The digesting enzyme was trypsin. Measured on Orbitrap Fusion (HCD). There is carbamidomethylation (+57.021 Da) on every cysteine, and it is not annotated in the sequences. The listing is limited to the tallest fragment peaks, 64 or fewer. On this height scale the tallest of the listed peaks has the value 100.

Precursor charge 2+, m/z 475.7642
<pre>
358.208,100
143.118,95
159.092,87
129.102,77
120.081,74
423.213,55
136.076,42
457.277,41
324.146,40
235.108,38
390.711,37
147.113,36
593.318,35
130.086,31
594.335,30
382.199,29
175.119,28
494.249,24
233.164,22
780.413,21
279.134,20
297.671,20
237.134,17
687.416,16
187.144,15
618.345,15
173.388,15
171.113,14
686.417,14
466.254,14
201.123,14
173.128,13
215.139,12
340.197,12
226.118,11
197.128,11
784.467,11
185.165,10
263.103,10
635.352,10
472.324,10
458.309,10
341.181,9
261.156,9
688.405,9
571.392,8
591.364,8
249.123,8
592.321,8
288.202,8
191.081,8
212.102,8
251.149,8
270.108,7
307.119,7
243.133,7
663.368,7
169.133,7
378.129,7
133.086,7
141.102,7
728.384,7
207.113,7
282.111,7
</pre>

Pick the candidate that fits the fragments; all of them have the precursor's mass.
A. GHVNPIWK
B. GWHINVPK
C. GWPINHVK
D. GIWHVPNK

Which one? D, GIWHVPNK.

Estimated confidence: confident, 99%
Fragment assignments:
y3	358.208
a2	143.118
imm. W	159.092
y1-H2O	129.102
WHV internal	423.213
y4	457.277
WH internal	324.146
y6²⁺	390.711
y1	147.113
b5	593.318
y1-NH3	130.086
y5	594.335
y6-NH3²⁺	382.199
b4	494.249
y6	780.413
y5²⁺	297.671
HV internal	237.134
b2	171.113
a4	466.254
y3-H2O	340.197
VP internal	197.128
y3-NH3	341.181
y2	261.156
PN internal	212.102
VP-CO internal	169.133